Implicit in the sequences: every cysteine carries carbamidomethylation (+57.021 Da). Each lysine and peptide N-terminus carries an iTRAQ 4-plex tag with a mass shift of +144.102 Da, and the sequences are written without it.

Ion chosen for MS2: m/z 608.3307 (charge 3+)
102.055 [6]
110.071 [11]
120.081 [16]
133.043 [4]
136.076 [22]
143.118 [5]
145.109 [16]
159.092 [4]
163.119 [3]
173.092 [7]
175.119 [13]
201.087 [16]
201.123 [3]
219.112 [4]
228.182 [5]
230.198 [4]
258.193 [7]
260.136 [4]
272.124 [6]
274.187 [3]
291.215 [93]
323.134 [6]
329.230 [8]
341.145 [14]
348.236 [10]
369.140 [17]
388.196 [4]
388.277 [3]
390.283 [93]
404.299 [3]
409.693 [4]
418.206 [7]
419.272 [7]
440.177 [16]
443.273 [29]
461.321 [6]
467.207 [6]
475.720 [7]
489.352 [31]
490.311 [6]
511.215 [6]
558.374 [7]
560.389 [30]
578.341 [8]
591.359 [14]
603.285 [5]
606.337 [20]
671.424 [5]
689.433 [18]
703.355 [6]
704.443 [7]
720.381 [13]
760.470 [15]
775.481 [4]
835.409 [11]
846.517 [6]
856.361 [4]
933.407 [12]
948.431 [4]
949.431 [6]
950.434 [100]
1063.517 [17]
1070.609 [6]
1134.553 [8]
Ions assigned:
m/z 950.43: b7
m/z 291.22: y1
m/z 390.28: y2
m/z 489.35: y3
m/z 560.39: y4
m/z 443.27: b3
m/z 136.08: immonium Y
m/z 606.34: b4
m/z 689.43: y5
m/z 1063.52: b8
m/z 145.11: cleaved tag
m/z 201.09: int AE
m/z 760.47: y6
m/z 720.38: b5
m/z 933.41: b7-NH3
m/z 835.41: b6
m/z 329.23: b2
m/z 578.34: a4
m/z 1134.55: b9
m/z 173.09: int AE-CO
m/z 258.19: b1
m/z 272.12: int AEA
m/z 703.36: b5-NH3
m/z 102.06: immonium E
m/z 671.42: y5-H2O
m/z 230.20: a1
m/z 274.19: y1-NH3
Suggested sequence: LANYNDDLAEAVVK (prob. 99%)
PTMs: only the fixed ones | Calculated monoisotopic mass: 1821.9716 Da | Error: -0.7 ppm | Bond coverage: 13 of 13 | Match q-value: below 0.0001 | Protein: Sperm-associated antigen 6 (Spag6, Q9JLI7) | Precursor neutral mass: 1821.970 Da

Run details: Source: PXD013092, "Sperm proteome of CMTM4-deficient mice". Origin (species): Mus musculus. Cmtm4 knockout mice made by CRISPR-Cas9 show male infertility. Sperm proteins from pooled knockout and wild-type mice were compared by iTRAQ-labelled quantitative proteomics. The sample: material: sperm; itraq mix: Cmtm4 knockout and wild type. Proteins were cut into peptides with trypsin. The spectra were recorded on Q Exactive.